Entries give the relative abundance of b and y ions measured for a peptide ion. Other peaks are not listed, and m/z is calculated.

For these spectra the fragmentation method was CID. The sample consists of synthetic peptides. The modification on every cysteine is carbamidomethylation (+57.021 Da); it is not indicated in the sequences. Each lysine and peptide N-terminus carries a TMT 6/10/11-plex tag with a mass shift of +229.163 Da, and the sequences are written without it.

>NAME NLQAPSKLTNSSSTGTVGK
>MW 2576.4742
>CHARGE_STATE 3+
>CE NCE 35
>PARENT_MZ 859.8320
  peak_mz    height       Ion
  961.552     1.000    y15 2+
  585.356     0.630        b3
  997.070     0.540    y16 2+
  656.393     0.510        b4
 1052.578     0.400        y9
  763.459     0.370    b10 2+
 1061.099     0.330    y17 2+
  433.297     0.300        y2
  690.435     0.290        y5
 1023.565     0.250    b16 2+
 1117.641     0.240    y18 2+
  344.213     0.210        b1
  706.437     0.210     b9 2+
  457.297     0.200        b2
  791.482     0.200        y6
  965.547     0.200        y8
 1073.099     0.200    b17 2+
 1166.621     0.200       y10
  655.913     0.190     b8 2+
  878.514     0.180        y7
  894.007     0.170    b13 2+
  944.531     0.170    b14 2+
  532.366     0.150        y3
  599.371     0.150     b7 2+
 1267.669     0.130       y11
  633.413     0.120        y4
  806.975     0.120    b11 2+
  913.025     0.090    y14 2+
  376.276     0.080        y1
  973.041     0.080    b15 2+
  850.491     0.070    b12 2+
 1380.753     0.070       y12
  840.478     0.050        b6
 1101.610     0.050    b18 2+
  634.338     0.040    y11 2+
  869.509     0.030    y13 2+
 1197.736     0.030        b7
  753.446     0.020        b5
 1310.820     0.020        b8
 1411.867     0.020        b9
 1525.910     0.010       b10
 1922.096     0.010       y15

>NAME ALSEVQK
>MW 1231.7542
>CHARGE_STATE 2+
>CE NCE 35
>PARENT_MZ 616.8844
  peak_mz    height       Ion
  819.477     1.000        y5
  603.403     0.631        y3
  630.366     0.631        b4
  932.561     0.631        y6
  301.207     0.579        b1
  414.291     0.579        b2
  504.334     0.579        y2
  376.276     0.526        y1
  729.434     0.526        b5
  857.493     0.368        b6
  501.323     0.316        b3
  732.445     0.316        y4

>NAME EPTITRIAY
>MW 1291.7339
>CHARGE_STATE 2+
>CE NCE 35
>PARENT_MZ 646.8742
  peak_mz    height       Ion
  934.536     1.000        y8
  359.213     0.600        b1
  556.337     0.470     b8 2+
  464.277     0.370     b6 2+
  557.313     0.200        b3
  670.397     0.200        b4
  520.819     0.090     b7 2+
  771.445     0.080        b5
  623.351     0.050        y5
  837.483     0.040        y7
  253.118     0.030        y2
  456.266     0.030        b2
  736.435     0.030        y6
  522.303     0.020        y4